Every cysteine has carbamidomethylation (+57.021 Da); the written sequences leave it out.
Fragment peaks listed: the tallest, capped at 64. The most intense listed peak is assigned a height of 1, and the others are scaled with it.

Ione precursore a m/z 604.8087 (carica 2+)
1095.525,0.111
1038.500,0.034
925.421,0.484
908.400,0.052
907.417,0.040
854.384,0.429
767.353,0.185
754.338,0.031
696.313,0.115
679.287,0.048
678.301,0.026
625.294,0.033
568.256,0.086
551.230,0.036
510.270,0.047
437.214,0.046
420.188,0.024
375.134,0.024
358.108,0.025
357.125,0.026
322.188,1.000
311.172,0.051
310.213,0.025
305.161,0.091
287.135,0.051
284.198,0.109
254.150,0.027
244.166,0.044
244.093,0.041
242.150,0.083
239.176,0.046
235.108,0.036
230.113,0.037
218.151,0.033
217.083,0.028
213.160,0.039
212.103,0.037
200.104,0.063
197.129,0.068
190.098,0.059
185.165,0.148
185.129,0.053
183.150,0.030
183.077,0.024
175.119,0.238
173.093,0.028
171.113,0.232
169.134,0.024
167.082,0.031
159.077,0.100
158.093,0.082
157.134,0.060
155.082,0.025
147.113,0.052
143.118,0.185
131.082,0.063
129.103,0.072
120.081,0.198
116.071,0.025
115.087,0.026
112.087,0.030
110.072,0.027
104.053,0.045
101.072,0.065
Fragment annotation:
322.188 y2
925.421 y8
854.384 y7
175.119 y1
171.113 b2
120.081 imm F
143.118 a2
767.353 y6
696.313 y5
1095.525 y10
284.198 b3
159.077 internal AS
305.161 y2-NH3
568.256 y4
242.150 internal GIA
158.093 y1-NH3
101.072 imm Q
200.104 internal AQ
131.082 internal AS-CO
157.134 internal IA-CO
185.129 internal IA
908.400 y8-NH3
287.135 internal SAQ
679.287 y5-NH3
437.214 y3
104.053 imm M
907.417 y8-H2O
212.103 internal ASA-H2O
230.113 internal ASA
551.230 y4-NH3
1038.500 y9
112.087 imm R-NH3
678.301 y5-H2O
375.134 internal QMD
420.188 y3-NH3
Proposed peptide: LGIASAQMDFR (almost certain, 99%)
Monoisotopic mass: 1207.6019 Da
Precursor error: +0.7 ppm
Explained intensity: 80%
Bonds covered: 10 of 10
Measured neutral mass: 1207.603 Da
Order not shown by the fragments: none

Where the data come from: Cleaved with trypsin. Spectra were acquired by HCD fragmentation; the instrument was Q Exactive.